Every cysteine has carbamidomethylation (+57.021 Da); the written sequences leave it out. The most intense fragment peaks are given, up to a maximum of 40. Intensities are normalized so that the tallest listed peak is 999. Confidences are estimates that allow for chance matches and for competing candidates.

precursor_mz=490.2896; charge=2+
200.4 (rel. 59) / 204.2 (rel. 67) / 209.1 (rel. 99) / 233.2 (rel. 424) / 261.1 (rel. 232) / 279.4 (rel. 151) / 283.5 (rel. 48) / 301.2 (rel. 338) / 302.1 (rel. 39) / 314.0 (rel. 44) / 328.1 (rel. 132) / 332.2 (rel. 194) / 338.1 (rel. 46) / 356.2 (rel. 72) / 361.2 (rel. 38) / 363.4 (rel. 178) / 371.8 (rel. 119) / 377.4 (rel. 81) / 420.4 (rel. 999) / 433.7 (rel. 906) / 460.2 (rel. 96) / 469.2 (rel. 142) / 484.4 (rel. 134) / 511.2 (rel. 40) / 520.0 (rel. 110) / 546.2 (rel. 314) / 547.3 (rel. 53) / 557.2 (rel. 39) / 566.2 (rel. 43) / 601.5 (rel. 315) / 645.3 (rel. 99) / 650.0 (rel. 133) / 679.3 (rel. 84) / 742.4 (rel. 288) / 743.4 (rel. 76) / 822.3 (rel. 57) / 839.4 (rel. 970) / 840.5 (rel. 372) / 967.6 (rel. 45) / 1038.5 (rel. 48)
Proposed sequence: HAFLPIPGK, probability 90%
PTMs: none
Formula: C48H74N12O10
Monoisotopic mass: 978.5651 Da
Cleavages seen: 6 of 8
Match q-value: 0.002
Species: Bacillus subtilis
Precursor neutral mass: 978.565 Da
Termini: one end was not made by the enzyme
Residues the ladder does not order: H1-A2, G8-K9
Peaks accounted for:
ion	m/z
y2	204.2
y3	301.2
y5	511.2
b2	209.1
b3	356.2
b4	469.2
b5	566.2
b6	679.3
b3-H2O	338.1
a3	328.1

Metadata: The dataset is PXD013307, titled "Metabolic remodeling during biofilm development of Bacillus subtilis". Sample source (organism): Bacillus subtilis subsp. subtilis NCIB 3610 = ATCC 6051 = DSM 10. Conditions of this sample: strain: NCIB 3610; material: pellicle biofilm cells; time: 28 h. The protease used was trypsin. Fragmentation used: HCD. Fragment masses are of low resolution, good to about 0.5 m/z.